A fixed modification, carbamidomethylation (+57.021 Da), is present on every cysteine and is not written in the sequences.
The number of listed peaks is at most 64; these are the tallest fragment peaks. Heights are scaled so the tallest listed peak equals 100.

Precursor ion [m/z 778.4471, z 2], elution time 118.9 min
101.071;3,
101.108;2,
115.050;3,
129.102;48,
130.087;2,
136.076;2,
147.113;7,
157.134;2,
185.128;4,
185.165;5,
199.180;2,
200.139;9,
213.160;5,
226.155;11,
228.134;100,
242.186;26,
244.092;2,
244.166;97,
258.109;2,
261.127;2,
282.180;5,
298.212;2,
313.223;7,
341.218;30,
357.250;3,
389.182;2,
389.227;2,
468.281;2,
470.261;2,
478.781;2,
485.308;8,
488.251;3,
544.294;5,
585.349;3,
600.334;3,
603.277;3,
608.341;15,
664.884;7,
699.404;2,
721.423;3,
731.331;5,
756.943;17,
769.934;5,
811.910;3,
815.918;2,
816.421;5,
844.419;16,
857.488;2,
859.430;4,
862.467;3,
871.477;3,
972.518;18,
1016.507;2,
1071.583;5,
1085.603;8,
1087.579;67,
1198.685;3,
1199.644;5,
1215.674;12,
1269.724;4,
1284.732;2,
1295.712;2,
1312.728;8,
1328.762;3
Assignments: 147.113 = y1 +K, 244.166 = y2 +P, 357.250 = y3 +I, 485.308 = y4 +Q, 600.334 = y5 +D, 699.404 = y6 +V, 862.467 = y7 +Y, 1087.579 = y9 +PQ, 544.294 = y9 2+, 1215.674 = y10 +K, 608.341 = y10 2+, 1328.762 = y11 +I, 664.884 = y11 2+, 721.423 = y12 2+ +I, 115.050 = b1 +(carb)-A, 228.134 = b2 +I, 341.218 = b3 +I, 857.488 = b7, 478.781 = b8 2+ +V, 1071.583 = b9 +D, 1199.644 = b10 +Q, 1312.728 = b11 +I, 129.102 = y1-H2O, 130.087 = y1-NH3, 226.155 = y2-H2O, 468.281 = y4-NH3, 972.518 = y8-H2O, 200.139 = a2, 313.223 = a3, 1284.732 = a11, 769.934 = precursor-NH3 2+, 242.186 = IK internal, 244.092 = DQ internal, 389.182 = PQY internal, 488.251 = PQYV internal, 603.277 = PQYVD internal, 101.071 = immonium Q, 101.108 = immonium K, 136.076 = immonium Y
Putative IDs: {"(carb)-AIIKPQYVDQIPK": 0.99}
Calculated monoisotopic mass: 1554.8770 Da
Taxon: Homo sapiens
Measured neutral mass: 1554.880 Da
Residues whose order the peaks leave open: P5-Q6

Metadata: Species of origin: Homo sapiens. Sample conditions: material: cells; strain: 143B.TK- and its rho0 derivative (mixed); method: SILAC labelling, Q Exactive; silac mix: rho0 cells versus parental 143B.TK- cells. Digestion of the proteins employed trypsin. Fragmentation technique: HCD.